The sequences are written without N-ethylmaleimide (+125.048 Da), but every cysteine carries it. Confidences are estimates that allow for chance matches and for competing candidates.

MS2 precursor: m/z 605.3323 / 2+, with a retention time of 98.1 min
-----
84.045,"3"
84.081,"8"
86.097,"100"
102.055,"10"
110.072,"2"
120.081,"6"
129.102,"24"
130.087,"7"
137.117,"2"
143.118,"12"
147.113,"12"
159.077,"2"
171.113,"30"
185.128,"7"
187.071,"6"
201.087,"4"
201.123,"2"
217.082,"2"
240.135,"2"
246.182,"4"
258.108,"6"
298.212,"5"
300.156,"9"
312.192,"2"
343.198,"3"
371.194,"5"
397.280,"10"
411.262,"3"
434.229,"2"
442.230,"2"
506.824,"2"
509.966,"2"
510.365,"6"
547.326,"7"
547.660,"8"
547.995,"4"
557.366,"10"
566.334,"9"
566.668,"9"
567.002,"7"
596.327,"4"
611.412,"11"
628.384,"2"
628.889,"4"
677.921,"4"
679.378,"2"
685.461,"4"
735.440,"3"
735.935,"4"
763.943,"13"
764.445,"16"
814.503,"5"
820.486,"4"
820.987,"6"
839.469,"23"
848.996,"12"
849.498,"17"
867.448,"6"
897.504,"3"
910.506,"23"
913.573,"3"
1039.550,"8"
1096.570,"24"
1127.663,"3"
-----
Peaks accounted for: [(185.128, "y1 +R(+10)"), (298.212, "y2 +I"), (397.280, "y3 +V"), (510.365, "y4 +I"), (611.412, "y5 +T"), (839.469, "y6 +C"), (910.506, "y7 +A"), (1039.550, "y8 +E"), (1096.570, "y9 +G"), (171.113, "b2 +LG"), (300.156, "b3 +E"), (371.194, "b4 +A"), (143.118, "a2"), (343.198, "a4"), (596.327, "precursor-18^2"), (159.077, "int. GE-28"), (187.071, "int. GE"), (201.087, "int. EA"), (258.108, "int. GEA"), (84.045, "imm(E-18)"), (86.097, "imm(L/I)"), (102.055, "imm(E)")]
Plausible peptides:
* LGEACTIVIR(+10) (high)
Modified residues: a heavy SILAC label on R10; Theoretical neutral mass: 1208.6463 Da; Precursor error: +3.1 ppm; Matched intensity: 55%; Bonds covered: 9 of 9; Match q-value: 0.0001; Taxon: Drosophila melanogaster; Measured neutral mass: 1208.650 Da; Order taken from the database: none

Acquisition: Sampled organism(s): Drosophila melanogaster. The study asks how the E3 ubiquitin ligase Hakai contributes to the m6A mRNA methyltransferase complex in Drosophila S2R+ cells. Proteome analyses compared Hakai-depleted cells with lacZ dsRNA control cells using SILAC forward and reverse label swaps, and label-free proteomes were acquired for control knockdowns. Experimental condition: strain: S2R+; material: cells; silac mix: Hakai knockdown (heavy) vs lacZ control knockdown (light), forward. Enzymatic digestion was performed using trypsin. Fragment spectra were generated by HCD and measured on Q Exactive Plus.